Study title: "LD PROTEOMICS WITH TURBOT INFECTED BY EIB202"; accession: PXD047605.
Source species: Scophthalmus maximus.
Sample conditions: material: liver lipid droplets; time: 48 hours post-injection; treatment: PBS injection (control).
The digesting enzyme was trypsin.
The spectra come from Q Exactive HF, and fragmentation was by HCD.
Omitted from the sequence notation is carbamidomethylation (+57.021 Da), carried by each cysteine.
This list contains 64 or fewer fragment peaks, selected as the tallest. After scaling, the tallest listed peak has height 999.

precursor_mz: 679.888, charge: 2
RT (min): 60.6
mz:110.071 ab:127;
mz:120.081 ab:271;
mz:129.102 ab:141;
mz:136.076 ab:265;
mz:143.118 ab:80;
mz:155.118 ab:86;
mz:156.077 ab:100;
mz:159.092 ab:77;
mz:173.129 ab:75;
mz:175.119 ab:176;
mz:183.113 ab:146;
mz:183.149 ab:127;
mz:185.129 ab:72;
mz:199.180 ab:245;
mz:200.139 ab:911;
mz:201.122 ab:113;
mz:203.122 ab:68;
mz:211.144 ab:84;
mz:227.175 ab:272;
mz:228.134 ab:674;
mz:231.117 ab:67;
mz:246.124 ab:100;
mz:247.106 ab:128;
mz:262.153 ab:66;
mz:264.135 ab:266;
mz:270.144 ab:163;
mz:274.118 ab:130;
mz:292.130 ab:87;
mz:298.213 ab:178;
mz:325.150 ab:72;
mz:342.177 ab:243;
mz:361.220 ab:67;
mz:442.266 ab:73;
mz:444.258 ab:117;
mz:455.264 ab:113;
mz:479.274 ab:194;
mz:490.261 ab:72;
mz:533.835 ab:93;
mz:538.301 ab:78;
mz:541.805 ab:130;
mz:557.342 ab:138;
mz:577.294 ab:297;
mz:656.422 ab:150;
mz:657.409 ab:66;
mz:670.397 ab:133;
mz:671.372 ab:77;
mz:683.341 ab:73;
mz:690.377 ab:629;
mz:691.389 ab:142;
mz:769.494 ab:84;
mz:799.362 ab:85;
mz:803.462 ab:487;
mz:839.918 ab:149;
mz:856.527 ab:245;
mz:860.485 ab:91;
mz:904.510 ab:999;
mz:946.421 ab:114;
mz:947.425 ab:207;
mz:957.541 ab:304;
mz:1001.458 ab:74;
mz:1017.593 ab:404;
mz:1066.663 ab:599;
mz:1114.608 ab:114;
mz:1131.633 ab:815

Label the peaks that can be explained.
- y1, 175.119
- y2, 262.153
- y3, 361.220
- y4, 490.261
- y5, 577.294
- y6, 690.377
- y7, 803.462
- y8, 904.510
- y9, 1017.593
- y10, 1131.633
- b2, 228.134
- b3, 342.177
- b4, 455.264
- y10-NH3, 1114.608
- b3-NH3, 325.150
- b5-H2O, 538.301
- a2, 200.139
- parent-NH3++, 671.372
- internal-LS-CO, 173.129
- internal-LS-H2O, 183.113
- internal-IL-CO, 199.180
- internal-LS, 201.122
- internal-IL, 227.175
- internal-LNLT, 442.266

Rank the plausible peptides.
* NLNLTILSEVSR (prob. 99%)
Apparently also in the isolation window: QYPLSLVLAPTR/2 at m/z 679.40, with b2 292.130, y4 444.258, y5 557.342, y7 769.494, y8 856.527, y10 1066.663